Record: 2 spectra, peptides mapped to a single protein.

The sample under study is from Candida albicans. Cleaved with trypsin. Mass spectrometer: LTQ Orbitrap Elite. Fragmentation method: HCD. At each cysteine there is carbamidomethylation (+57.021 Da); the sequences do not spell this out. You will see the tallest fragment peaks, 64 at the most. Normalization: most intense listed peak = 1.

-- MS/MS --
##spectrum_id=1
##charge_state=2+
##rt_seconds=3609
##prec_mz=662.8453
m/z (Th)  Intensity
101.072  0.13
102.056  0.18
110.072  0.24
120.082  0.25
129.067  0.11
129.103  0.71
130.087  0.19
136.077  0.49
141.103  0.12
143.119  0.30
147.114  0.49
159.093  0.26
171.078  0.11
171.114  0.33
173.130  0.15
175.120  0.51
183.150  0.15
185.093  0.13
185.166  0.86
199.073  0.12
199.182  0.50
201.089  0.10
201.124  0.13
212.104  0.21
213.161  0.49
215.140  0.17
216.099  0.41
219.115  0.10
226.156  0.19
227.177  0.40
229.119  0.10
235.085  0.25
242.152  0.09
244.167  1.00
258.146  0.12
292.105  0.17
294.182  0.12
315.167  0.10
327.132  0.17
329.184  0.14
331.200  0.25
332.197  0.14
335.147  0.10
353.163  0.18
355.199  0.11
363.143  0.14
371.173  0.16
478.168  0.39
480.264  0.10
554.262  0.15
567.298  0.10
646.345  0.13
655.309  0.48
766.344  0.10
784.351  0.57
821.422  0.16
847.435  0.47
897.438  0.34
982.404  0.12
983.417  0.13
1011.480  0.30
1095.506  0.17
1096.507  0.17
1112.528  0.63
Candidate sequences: {"VLTNLETSYER": "99%"}
Matched peaks: 102.056: imm. E, 136.077: imm. Y, 175.120: y1, 185.166: a2, 213.161: b2, 329.184: int. LTN, 554.262: y4, 655.309: y5, 766.344: y6-H2O, 784.351: y6, 897.438: y7, 1011.480: y8, 1095.506: y9-NH3, 1096.507: y9-NH3 13C, 1112.528: y9

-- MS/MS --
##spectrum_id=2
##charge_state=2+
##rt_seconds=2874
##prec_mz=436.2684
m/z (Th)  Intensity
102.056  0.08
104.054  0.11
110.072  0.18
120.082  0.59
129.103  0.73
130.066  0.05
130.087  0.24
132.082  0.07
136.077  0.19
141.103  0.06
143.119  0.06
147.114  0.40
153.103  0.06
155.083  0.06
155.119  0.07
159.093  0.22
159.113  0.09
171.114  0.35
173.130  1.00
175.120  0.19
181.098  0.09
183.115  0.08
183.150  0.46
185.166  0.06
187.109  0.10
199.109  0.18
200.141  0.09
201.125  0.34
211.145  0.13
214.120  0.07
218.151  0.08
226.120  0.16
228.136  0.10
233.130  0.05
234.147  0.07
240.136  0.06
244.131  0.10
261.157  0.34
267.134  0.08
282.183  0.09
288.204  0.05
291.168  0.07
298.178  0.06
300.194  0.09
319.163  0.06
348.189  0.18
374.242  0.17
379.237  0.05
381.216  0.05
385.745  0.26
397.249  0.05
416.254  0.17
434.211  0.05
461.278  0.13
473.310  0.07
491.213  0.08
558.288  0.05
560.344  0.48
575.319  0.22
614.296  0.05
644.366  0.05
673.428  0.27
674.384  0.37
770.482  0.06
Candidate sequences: {"TPISVLNK": "99%"}
Matched peaks: 129.103: y1-H2O, 130.087: y1-NH3, 147.114: y1, 171.114: a2, 181.098: b2-H2O, 199.109: b2, 244.131: y2-NH3, 261.157: y2, 282.183: int. ISV-H2O, 298.178: int. PIS, 300.194: int. ISV, 374.242: y3, 381.216: b4-H2O, 385.745: y7++, 397.249: int. PISV, 473.310: y4, 560.344: y5, 673.428: y6, 770.482: y7

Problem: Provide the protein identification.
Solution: DNA mismatch repair protein HSM3 (HSM3, Q59PP0).

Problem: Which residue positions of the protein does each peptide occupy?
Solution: VLTNLETSYER (9-19), TPISVLNK (147-154).

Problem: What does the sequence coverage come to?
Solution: Out of 472 residues, 19; that is 4%.